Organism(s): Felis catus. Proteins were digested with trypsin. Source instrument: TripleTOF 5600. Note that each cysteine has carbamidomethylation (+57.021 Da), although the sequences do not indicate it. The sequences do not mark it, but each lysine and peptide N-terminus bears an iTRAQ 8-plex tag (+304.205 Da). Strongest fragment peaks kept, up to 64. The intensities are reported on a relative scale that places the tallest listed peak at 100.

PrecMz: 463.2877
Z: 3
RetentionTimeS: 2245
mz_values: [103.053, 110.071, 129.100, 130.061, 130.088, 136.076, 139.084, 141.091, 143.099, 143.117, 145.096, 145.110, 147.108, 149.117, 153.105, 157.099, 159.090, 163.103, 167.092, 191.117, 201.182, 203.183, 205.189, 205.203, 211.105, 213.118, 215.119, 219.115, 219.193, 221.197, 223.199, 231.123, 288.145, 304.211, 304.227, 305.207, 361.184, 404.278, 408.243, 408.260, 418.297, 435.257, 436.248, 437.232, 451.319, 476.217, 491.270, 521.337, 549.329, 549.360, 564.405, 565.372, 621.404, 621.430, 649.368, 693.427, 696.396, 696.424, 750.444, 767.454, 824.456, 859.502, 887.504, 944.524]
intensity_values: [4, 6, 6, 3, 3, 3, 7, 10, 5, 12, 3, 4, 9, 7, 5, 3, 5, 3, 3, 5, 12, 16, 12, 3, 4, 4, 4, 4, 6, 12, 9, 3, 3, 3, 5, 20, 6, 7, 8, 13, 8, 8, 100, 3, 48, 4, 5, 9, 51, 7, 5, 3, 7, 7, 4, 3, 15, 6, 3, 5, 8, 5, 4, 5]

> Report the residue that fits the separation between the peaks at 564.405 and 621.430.
The difference is 57.025, which corresponds to glycine (G), residue mass 57.021.

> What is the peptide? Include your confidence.
MIFAGIK
Est. probability: 0.98

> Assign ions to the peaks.
a1 = 408.260, b1 = 436.248, y1 = 451.319, a2 = 521.337, b2 = 549.329, y2 = 564.405, y3 = 621.430, b3 = 696.396, b4 = 767.454, b5 = 824.456

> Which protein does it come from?
Cytochrome c (CYCS, P62894, Bos taurus), residues 81 to 87 (other genes whose proteins hold it: 2).

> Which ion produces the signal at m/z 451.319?
The ion at m/z 451.319 is y1, corresponding to the last residue (K), charge 1+.

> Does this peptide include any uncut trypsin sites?
No site was missed.